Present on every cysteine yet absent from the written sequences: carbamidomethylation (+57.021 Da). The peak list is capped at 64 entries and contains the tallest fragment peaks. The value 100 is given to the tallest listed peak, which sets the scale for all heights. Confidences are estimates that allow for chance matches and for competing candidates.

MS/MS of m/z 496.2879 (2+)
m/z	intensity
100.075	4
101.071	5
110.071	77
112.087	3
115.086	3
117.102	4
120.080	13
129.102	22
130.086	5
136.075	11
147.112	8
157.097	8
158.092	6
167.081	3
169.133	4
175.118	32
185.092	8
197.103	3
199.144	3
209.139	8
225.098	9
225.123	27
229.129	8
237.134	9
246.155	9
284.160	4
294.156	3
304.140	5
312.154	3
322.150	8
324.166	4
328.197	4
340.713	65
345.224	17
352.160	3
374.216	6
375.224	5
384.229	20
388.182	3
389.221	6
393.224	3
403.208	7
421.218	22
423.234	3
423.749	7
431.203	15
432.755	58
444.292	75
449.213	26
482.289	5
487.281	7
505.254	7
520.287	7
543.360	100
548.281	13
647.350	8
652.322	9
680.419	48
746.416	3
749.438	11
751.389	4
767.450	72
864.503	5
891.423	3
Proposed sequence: [Formyl]-VPSHVVVAR, 0.90
Modifications: formylation on the N-terminus
Elemental formula: C44H74N14O12
Precursor error: +0.2 ppm
Bond coverage: 8 of 8
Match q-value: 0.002
Species: Mus musculus
Peak identities: 543.360 (y5+), 110.071 (Imm-H), 444.292 (y4+), 767.450 (y7+), 340.713 (y6++), 432.755 (y8++), 680.419 (y6+), 175.118 (y1+), 225.123 (b2+), 449.213 (b4+), 421.218 (a4+), 384.229 (y7++), 345.224 (y3+), 431.203 (b4-H2O+), 548.281 (b5+), 749.438 (y7-H2O+), 237.134 (int(HV)), 246.155 (y2+), 225.098 (int(SH)), 322.150 (int(PSH)), 185.092 (int(PS)), 229.129 (y2-NH3+), 209.139 (int(HV-CO)), 647.350 (b6+), 157.097 (int(PS-CO)), 520.287 (a5+), 423.749 (y8-H2O++), 487.281 (precursor-H2O++), 158.092 (y1-NH3+), 864.503 (y8+), 304.140 (int(PSH-H2O)), 375.224 (y7-H2O++), 284.160 (a3+), 100.075 (a1+), 324.166 (int(SHV)), 328.197 (y3-NH3+), 746.416 (b7+), 112.087 (Imm-R-NH3), 199.144 (int(VV)), 423.234 (int(SHVV)), 197.103 (int(SH-CO)), 167.081 (int(PS-H2O)), 312.154 (b3+)

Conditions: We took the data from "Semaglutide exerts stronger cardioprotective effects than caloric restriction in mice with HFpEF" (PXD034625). The analysed material came from Mus musculus. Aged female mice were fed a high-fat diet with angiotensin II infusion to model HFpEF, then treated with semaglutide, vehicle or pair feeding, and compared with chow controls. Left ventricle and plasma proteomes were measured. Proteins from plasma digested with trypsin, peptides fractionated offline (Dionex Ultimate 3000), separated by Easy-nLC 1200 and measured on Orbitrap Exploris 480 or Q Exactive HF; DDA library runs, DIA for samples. Sample details: material: blood plasma. Proteins were proteolysed with trypsin. Fragment ions were generated by HCD.